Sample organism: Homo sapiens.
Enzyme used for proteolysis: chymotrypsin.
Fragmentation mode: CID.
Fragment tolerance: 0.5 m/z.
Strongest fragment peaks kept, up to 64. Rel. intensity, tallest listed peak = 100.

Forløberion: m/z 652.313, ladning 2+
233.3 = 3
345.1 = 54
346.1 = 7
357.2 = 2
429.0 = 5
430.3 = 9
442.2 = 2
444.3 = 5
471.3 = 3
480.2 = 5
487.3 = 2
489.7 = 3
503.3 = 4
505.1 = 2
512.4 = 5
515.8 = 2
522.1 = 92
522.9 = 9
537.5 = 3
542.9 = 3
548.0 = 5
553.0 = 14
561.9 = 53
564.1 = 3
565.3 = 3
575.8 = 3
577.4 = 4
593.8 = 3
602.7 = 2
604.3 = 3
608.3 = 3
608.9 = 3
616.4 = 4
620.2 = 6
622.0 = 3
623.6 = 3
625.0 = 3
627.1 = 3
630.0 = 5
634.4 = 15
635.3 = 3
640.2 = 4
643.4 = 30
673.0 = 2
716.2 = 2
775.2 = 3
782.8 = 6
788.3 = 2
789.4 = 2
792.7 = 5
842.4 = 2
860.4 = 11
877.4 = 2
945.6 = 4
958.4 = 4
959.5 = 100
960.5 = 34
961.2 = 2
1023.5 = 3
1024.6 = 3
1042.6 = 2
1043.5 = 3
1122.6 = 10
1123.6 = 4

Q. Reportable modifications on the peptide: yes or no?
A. None.

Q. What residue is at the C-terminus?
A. The residue is tyrosine (Y).

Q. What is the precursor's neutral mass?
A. The expression (m/z − 1.00728) × 2 evaluates to 1302.611 Da.

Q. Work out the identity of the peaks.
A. 345.1 y2; 357.2 b3; 561.9 b10(2+); 616.4 y5; 643.4 parent-H2O(2+); 789.4 b7; 860.4 y7 or b8; 959.5 b9; 960.5 b9 isotope; 1122.6 b10; 1123.6 b10 isotope

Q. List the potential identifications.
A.
1. SLRSEDTAVYY (high)

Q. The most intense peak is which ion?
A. m/z 959.5 is assigned as b9, that is, the first 9 residues (SLRSEDTAV), charge 1+.

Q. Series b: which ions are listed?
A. b3, b7, b9 and b10.